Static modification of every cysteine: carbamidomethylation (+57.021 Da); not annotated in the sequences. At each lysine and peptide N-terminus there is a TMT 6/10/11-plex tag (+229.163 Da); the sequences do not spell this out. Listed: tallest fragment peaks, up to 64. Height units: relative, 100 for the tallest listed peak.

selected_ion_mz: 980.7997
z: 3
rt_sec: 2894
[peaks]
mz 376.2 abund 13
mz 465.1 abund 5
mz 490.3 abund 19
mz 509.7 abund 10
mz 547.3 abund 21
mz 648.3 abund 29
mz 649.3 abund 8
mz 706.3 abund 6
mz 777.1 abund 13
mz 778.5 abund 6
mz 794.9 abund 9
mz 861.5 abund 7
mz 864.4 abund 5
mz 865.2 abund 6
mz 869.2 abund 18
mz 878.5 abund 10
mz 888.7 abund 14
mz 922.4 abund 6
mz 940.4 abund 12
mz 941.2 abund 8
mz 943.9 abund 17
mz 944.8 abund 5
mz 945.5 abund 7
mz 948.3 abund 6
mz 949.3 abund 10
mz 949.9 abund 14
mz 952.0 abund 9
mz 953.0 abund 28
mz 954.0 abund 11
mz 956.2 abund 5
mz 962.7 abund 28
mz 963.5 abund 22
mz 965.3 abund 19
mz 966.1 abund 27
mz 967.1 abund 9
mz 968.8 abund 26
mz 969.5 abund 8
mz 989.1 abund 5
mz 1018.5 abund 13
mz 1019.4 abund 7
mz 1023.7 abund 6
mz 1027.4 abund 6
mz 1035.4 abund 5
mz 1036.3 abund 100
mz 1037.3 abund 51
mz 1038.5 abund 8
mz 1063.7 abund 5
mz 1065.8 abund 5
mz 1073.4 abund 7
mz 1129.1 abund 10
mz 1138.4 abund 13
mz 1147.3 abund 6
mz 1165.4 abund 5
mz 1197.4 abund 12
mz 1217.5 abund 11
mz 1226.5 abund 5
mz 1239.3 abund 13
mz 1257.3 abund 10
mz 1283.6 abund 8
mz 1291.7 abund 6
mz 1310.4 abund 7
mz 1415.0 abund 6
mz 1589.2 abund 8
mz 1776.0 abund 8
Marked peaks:
mz,ion
376.2,y1+
490.3,y2+
547.3,y3+
648.3,y4+
649.3,y4+ iso1
706.3,b4+
777.1,y5+
864.4,b6+
878.5,y6+
888.7,b15++
943.9,b16-H2O++ or y16-H2O++
953.0,y16++ or b16++
965.3,y7+ or b7+
1018.5,y8-H2O+ or b8-H2O+
1036.3,y8+ or b8+
1073.4,b19-H2O++
1165.4,y9+
1197.4,b21++
Peptide candidates:
1. SCTQSATAPQQEADAEASTETGNK 0.90
Modified residues: only the fixed ones
Precursor mass error: -1.6 ppm
Intensity explained: 41%
Bonds covered: 9 of 23
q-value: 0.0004
Source protein: Protein kinase C binding protein 1 (Zmynd8, Q80Y82)
Location: 1097-1120
Protein's organism: Mus musculus
Order not fixed by the main ion series: S1-Q4, S5-A6, T7-A15, E16-S18

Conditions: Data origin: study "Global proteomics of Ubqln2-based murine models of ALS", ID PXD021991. The study covers Homo sapiens and Mus musculus. Sample details: material: hippocampus; tmt channels: Ubqln2 knockout and wild type littermates mixed; method: TMT10-plex SPS-MS3, Orbitrap Fusion; fraction: 5. For digestion, trypsin was used. Which fragmentation method? CID. Fragments were measured at unit resolution, so match them within 0.5 m/z.